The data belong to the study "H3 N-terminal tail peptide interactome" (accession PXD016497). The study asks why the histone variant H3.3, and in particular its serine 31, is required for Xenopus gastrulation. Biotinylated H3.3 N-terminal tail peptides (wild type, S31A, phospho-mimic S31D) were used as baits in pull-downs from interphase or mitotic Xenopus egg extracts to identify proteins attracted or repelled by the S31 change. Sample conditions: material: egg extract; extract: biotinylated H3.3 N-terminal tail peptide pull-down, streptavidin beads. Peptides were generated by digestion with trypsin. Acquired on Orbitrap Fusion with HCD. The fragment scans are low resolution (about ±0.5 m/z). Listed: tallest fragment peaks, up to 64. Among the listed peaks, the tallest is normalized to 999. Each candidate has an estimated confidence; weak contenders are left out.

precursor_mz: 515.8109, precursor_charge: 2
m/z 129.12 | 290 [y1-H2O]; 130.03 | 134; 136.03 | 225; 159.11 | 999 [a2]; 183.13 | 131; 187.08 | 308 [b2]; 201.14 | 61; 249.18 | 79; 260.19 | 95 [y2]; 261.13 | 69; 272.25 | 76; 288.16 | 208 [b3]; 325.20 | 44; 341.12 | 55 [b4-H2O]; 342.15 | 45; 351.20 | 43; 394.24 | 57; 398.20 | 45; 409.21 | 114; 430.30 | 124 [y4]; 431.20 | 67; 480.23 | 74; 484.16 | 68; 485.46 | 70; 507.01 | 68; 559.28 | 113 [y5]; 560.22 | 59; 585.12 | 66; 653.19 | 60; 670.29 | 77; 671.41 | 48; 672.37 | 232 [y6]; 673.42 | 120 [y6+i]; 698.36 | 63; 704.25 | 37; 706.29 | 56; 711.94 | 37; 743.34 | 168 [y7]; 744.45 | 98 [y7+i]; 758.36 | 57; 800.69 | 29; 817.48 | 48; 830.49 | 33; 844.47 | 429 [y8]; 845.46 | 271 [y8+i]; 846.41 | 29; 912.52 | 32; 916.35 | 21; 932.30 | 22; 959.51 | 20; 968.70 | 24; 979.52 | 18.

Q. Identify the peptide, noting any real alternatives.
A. SVTALEGLIK
Conf.: confident

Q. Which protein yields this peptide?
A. Biotin--protein ligase (hlcs.L, A0A1L8HCG6), residues 768 to 777.

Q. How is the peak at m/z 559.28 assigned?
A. That's y5 at m/z 559.28, in other words the last 5 residues (EGLIK), charge 1+.